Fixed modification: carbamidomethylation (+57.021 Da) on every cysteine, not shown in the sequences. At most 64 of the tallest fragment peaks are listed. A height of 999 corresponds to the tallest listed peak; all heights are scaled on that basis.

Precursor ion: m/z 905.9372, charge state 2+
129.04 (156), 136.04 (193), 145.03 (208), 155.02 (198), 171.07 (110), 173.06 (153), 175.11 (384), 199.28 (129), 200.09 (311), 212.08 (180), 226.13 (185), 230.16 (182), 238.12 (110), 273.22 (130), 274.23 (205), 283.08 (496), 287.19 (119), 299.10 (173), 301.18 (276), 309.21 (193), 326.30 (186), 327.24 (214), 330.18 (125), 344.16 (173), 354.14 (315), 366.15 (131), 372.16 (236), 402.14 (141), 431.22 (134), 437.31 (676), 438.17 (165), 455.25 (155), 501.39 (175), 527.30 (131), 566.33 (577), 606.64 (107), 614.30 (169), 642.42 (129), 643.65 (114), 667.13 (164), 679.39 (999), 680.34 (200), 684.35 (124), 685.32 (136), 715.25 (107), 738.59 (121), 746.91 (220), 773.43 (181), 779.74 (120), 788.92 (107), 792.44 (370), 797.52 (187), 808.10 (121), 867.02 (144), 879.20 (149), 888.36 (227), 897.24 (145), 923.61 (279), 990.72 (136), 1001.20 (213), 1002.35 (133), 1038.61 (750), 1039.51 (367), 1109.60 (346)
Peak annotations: b2 at 129.04, immonium Y at 136.04, y1 at 175.11, b3 at 200.09, a4 at 273.22, y2 at 274.23, b4-H2O at 283.08, b4 at 301.18, a5 at 344.16, b5-H2O at 354.14, b5 at 372.16, y3 at 437.31, y3 iso1 at 438.17, b6-H2O at 455.25, y4 at 566.33, y5 at 679.39, y5 iso1 at 680.34, b8-H2O at 684.35, b8-NH3 at 685.32, b9 at 773.43, y6 at 792.44, b10 at 888.36, precursor-H2O^2 at 897.24, y7 at 923.61, y8 at 1038.61, y8 iso1 at 1039.51, y9 at 1109.60
First choice: AGATATDNADMILEYVR, 0.99
Monoisotopic mass: 1809.8567 Da; Bond coverage: 13 of 16; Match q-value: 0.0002; Measured neutral mass: 1809.860 Da; Order not shown by the fragments: A1-G2, T6-N8

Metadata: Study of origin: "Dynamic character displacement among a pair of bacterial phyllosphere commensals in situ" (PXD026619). Species listed for the study: Rhizobium sp. Leaf68 and Sphingomonas sp. Leaf257. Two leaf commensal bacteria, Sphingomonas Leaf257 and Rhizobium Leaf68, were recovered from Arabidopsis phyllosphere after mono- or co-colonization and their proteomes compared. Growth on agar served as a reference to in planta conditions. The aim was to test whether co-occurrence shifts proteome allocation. Protease used: trypsin. How were the spectra acquired? On Orbitrap Fusion, using HCD. The fragment scans are low resolution (about ±0.5 m/z).